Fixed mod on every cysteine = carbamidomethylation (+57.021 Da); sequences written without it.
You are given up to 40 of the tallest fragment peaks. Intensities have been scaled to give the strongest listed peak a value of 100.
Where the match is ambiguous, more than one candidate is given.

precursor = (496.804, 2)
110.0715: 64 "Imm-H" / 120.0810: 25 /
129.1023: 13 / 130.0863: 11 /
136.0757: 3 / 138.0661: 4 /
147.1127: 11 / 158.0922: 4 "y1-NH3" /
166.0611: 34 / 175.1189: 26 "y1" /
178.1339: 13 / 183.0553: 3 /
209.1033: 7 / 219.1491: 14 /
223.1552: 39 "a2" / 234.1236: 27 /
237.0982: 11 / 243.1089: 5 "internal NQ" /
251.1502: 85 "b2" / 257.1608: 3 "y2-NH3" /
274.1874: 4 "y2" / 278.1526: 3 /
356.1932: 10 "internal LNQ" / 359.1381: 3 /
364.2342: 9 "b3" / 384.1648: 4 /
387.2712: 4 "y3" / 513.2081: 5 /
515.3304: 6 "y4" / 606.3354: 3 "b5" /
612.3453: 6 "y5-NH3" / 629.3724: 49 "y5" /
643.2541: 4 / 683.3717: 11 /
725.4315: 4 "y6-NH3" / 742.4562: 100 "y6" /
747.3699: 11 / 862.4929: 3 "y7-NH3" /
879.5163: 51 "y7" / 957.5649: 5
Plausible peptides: {"LHLNQLVR": 0.99}
Modified residues: none
Chemical formula: C44H77N15O11
Share of listed intensity explained: 68%
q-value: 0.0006
Observed mass: 991.593 Da

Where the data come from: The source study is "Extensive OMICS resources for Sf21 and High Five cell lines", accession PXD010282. Species listed for the study: Spodoptera frugiperda and Trichoplusia ni. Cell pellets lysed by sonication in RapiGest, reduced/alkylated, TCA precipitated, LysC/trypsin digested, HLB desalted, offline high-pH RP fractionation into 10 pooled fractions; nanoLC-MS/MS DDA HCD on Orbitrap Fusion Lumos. Conditions of this sample: strain: Sf21; material: cells; extract: tryptic peptides, high pH reversed-phase prefractionated; method: MaxQuant Andromeda peak list, HCD FTMS. The protein sample was treated with trypsin for digestion. These are deconvoluted peaks, so an ion of higher charge, the precursor included, can appear at its 1+ m/z.